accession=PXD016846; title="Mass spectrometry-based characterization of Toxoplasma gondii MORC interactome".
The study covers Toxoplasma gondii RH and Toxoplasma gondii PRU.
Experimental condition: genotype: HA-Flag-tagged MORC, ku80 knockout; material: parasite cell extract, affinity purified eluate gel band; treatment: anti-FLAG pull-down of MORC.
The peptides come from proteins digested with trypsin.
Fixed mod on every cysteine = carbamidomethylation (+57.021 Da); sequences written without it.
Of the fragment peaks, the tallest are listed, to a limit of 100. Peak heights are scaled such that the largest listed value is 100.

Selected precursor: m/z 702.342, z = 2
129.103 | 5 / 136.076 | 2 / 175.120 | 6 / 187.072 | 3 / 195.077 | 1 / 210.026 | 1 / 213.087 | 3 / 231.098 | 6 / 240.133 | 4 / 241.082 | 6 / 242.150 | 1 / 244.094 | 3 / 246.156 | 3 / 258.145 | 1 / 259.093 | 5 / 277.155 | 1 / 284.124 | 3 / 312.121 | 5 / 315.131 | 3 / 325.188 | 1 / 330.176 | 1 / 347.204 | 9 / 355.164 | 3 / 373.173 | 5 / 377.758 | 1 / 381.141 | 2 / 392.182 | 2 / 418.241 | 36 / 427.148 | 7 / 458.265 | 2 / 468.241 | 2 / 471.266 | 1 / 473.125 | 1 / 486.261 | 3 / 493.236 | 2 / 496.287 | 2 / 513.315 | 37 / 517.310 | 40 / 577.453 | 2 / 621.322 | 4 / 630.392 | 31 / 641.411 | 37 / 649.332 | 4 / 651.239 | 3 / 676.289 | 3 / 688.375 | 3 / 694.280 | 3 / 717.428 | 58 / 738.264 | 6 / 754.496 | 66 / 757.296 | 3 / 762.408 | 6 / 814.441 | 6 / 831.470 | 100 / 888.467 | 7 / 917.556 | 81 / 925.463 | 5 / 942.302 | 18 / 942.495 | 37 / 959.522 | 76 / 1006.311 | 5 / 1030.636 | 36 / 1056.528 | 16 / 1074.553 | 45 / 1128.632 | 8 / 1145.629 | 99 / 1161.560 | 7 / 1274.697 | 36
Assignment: EEADQNSLVATAR, probability 99%
Modifications: none | Chemical formula: C56H94N18O24 | Explained intensity: 47% | Measured neutral mass: 1402.669 Da | Order taken from the database: none
Annotation:
175.120 → y1
187.072 → internal AD
231.098 → a2
241.082 → b2-H2O
244.094 → internal DQ
246.156 → y2
259.093 → b2
312.121 → b3-H2O
315.131 → internal ADQ
330.176 → y3-NH3
347.204 → y3
418.241 → y4
427.148 → b4-H2O
471.266 → y9-H2O++
517.310 → y5
630.392 → y6
717.428 → y7
814.441 → y8-NH3
831.470 → y8
942.495 → y9-NH3
959.522 → y9
1074.553 → y10
Looks chimeric with: KEDLYLKPIQR (2+, m/z 701.91): b2 258.145, b3 373.173, y4 513.315, y5 641.411, y6 754.496, b6 762.408, y7 917.556, y8 1030.636